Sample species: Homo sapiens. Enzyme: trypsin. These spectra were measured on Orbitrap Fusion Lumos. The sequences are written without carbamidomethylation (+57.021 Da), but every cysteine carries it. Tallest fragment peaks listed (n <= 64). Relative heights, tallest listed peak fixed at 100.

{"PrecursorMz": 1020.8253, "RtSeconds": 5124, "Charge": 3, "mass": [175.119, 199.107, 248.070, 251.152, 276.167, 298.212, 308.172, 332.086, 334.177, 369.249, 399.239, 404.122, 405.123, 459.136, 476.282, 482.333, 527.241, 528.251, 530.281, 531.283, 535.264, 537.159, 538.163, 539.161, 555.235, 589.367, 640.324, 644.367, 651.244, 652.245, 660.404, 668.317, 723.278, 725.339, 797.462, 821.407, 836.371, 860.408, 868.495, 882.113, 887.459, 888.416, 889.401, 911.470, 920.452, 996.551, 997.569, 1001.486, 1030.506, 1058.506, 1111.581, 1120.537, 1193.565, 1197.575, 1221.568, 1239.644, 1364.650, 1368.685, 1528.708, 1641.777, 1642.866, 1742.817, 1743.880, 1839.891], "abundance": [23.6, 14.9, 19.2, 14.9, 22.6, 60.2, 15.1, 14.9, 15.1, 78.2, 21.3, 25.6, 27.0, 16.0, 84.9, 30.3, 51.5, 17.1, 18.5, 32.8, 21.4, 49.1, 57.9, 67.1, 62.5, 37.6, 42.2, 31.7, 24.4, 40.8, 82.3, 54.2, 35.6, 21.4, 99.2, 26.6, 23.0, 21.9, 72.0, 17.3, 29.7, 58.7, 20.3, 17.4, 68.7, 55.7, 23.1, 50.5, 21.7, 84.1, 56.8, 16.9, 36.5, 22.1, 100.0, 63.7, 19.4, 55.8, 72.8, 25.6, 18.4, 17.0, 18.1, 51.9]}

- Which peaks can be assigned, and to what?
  [(175.119, "y1"), (276.167, "y2"), (476.282, "y4"), (589.367, "y5"), (660.404, "y6"), (797.462, "y7"), (399.239, "y7²⁺"), (868.495, "y8"), (996.551, "y9"), (1111.581, "y10"), (1239.644, "y11"), (1368.685, "y12"), (1528.708, "y13"), (1641.777, "y14"), (821.407, "y14²⁺"), (1839.891, "y16"), (920.452, "y16²⁺"), (1030.506, "y18²⁺"), (248.070, "b2"), (555.235, "b5"), (668.317, "b6"), (725.339, "b7"), (1001.486, "b9"), (1058.506, "b10"), (1221.568, "b11"), (527.241, "a5"), (640.324, "a6"), (199.107, "int(PT)"), (251.152, "int(HL)"), (308.172, "int(LGH)"), (334.177, "int(LGY)")]

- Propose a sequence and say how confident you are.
  SCLGHLGYLGYPTLCEQDQAHAITVTR (confidence 99%)

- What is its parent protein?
  Mitochondrial Rho GTPase 2 (RHOT2, Q8IXI1), residues 375 to 401.

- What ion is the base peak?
  The signal at m/z 1221.568 is annotated b11: the first 11 residues (SCLGHLGYLGY), charge 1+.

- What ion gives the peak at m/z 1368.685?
  m/z 1368.685 corresponds to y12, i.e. the last 12 residues (EQDQAHAITVTR), charge 1+.